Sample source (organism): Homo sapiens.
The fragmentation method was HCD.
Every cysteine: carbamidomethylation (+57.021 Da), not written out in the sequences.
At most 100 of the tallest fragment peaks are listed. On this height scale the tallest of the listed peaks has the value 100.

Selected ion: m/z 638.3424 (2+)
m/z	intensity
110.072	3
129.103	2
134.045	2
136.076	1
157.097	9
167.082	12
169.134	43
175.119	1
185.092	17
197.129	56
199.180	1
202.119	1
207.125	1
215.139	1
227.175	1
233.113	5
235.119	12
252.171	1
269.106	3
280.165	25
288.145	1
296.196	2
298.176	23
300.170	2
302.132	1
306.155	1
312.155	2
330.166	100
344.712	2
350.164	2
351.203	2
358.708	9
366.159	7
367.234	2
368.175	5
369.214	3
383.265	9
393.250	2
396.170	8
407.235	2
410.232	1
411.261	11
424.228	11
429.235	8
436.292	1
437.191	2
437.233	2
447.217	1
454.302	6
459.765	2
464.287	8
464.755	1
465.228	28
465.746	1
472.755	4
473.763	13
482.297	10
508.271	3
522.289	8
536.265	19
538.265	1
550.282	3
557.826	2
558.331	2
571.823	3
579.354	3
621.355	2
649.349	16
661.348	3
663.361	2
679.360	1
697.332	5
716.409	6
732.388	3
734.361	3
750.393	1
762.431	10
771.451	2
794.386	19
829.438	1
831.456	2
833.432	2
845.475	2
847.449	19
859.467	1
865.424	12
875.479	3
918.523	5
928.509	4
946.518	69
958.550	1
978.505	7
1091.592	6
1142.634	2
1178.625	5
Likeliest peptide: PSLLAPHMVPVD, firm
Chemical formula: C58H94N14O16S | Precursor mass error: +0.7 ppm | Matched intensity: 83% | Backbone bonds with an ion: 11 of 11 | Protein: Disintegrin and metalloproteinase domain-containing protein 33 (ADAM33, Q9BZ11)
Peak assignments: [(134.05, "y1"), (233.11, "y2"), (330.17, "y3"), (429.24, "y4"), (697.33, "y6"), (794.39, "y7"), (865.42, "y8"), (978.51, "y9"), (1091.59, "y10"), (1178.63, "y11"), (185.09, "b2"), (298.18, "b3"), (411.26, "b4"), (482.30, "b5"), (579.35, "b6"), (716.41, "b7"), (358.71, "b7^2"), (847.45, "b8"), (424.23, "b8^2"), (946.52, "b9"), (473.76, "b9^2"), (522.29, "b10^2"), (1142.63, "b11"), (571.82, "b11^2"), (312.16, "y3-H2O"), (167.08, "b2-H2O"), (280.17, "b3-H2O"), (393.25, "b4-H2O"), (464.29, "b5-H2O"), (829.44, "b8-H2O"), (928.51, "b9-H2O"), (464.76, "b9-H2O^2"), (157.10, "a2"), (383.27, "a4"), (454.30, "a5"), (918.52, "a9"), (169.13, "int VP-CO"), (197.13, "int VP"), (199.18, "int LL-CO"), (207.13, "int PH-CO"), (227.18, "int LL"), (235.12, "int PH"), (269.11, "int HM"), (296.20, "int VPV"), (306.16, "int APH"), (366.16, "int PHM"), (368.18, "int HMV"), (465.23, "int PHMV"), (661.35, "int PHMVPV"), (110.07, "immonium H")]